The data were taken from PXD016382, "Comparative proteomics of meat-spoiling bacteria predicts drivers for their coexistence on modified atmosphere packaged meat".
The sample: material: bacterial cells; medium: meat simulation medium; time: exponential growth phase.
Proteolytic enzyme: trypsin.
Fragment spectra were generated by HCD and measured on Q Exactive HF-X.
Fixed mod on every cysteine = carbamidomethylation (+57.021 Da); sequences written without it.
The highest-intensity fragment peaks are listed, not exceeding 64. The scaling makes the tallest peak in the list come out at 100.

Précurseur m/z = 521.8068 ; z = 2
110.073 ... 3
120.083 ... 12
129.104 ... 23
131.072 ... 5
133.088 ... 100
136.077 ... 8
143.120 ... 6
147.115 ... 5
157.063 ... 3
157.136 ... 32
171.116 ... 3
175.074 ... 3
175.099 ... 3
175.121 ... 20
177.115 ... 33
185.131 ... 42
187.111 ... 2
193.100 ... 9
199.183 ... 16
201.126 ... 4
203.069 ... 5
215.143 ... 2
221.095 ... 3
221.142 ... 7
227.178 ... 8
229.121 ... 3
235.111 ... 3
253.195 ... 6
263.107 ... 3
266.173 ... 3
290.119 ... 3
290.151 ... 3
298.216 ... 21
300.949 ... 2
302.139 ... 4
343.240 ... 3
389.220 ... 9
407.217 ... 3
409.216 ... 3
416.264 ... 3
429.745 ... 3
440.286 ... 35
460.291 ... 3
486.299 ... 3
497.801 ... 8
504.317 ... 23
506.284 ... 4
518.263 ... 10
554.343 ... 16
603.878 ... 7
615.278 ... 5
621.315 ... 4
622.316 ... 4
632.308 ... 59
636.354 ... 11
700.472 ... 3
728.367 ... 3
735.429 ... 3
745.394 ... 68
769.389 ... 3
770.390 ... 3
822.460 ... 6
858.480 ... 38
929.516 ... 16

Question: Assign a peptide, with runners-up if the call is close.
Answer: LAILNEVDR (confidence 0.99)

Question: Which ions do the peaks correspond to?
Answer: 175.12 = y1 | 290.15 = y2 | 389.22 = y3 | 518.26 = y4 | 632.31 = y5 | 745.39 = y6 | 858.48 = y7 | 429.75 = y7++ | 929.52 = y8 | 185.13 = b2 | 298.22 = b3 | 615.28 = y5-NH3 | 728.37 = y6-NH3 | 157.14 = a2 | 199.18 = int IL-CO | 201.13 = int EV-CO | 227.18 = int IL | 229.12 = int EV

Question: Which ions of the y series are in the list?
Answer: y1, y2, y3, y4, y5, y6, y7 and y8.